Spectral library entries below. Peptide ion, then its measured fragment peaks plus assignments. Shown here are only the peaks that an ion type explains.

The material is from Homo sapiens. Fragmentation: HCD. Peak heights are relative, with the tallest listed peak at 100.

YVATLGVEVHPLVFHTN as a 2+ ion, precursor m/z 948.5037
> 136.076 / 43 immonium Y
> 235.144 / 76 a2
> 263.139 / 70 b2
> 334.176 / 33 b3
> 353.156 / 15 y3-H2O
> 371.168 / 27 y3
> 417.213 / 43 b4-H2O
> 435.224 / 27 b4
> 518.235 / 19 y4
> 530.299 / 19 b5-H2O
> 587.319 / 18 b6-H2O
> 594.338 / 18 int(PLVFH)
> 617.303 / 15 y5
> 731.393 / 18 y13^2
> 808.432 / 14 y15-H2O^2
> 809.433 / 24 y7-H2O
> 817.438 / 17 y15^2
> 827.440 / 94 y7
> 833.442 / 13 b8
> 946.489 / 22 y8-H2O
> 964.498 / 41 y8
> 1063.568 / 25 y9
> 1069.568 / 26 b10
> 1192.612 / 51 y10
> 1291.672 / 22 y11
> 1330.693 / 16 y12-H2O
> 1331.687 / 16 y12-H2O iso1
> 1348.701 / 100 y12
> 1378.771 / 14 b13
> 1461.783 / 27 y13
> 1525.846 / 18 b14
> 1562.832 / 17 y14
> 1633.868 / 23 y15
Assignment confidence: 99%